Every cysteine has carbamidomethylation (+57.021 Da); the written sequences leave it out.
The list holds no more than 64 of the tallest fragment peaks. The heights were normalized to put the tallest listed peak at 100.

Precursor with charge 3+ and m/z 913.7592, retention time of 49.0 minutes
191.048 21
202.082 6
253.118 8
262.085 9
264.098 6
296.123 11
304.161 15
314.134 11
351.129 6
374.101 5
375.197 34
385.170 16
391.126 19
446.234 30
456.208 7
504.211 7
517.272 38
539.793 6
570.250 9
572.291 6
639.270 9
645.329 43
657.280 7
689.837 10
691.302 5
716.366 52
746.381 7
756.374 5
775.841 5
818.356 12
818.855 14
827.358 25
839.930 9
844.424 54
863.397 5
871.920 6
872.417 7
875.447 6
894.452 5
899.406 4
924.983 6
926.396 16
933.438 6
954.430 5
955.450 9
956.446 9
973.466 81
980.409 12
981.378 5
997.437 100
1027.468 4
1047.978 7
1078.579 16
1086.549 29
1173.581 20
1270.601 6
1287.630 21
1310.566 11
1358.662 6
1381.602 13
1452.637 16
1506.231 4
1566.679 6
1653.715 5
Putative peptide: [+43.0058]-M[+15.9949]AEIGEHVAPSEAANSLEQAQAAAER (99%)
Modifications: carbamylation on the N-terminus and oxidation on M1 | Formula: C111H179N35O44S | Calculated mass: 2738.2566 Da | Error: -0.3 ppm | Share of listed intensity explained: 84% | Backbone bonds with an ion: 19 of 25 | Species: Homo sapiens | Order taken from the database: G5-V8, P10-E12, E25-R26
Peak labels: 997.437 b9, 973.466 y9, 844.424 y8, 716.366 y7, 645.329 y6, 517.272 y5, 375.197 y3, 446.234 y4, 1086.549 y10, 827.358 b16^2, 191.048 b1, 1287.630 y12, 1173.581 y11, 391.126 b3, 385.170 internal APSE, 1452.637 b14, 926.396 b8, 304.161 y2, 818.855 b16-18^2 isotope, 1381.602 b13, 818.356 b16-18^2, 1310.566 b12, 296.123 internal PSE-18, 314.134 internal PSE, 262.085 b2, 570.250 internal PSEAAN, 956.446 y9-17, 955.450 y9-18, 456.208 internal PSEAA, 872.417 y17^2 isotope, 1047.978 b20^2, 504.211 b4, 1566.679 b15, 933.438 b9-64, 1358.662 y13, 202.082 internal NS, 871.920 y17^2, 1270.601 y12-17, 863.397 y17-17^2, 691.302 b13^2, 1653.715 b16

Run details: Source species: Homo sapiens. Recorded for this sample: strain: BT-474; material: cultured breast cancer cells; extract: full proteome, hydrophilic strong anion exchange fractionation; fraction: 16. The digestion used trypsin. Fragmentation = HCD.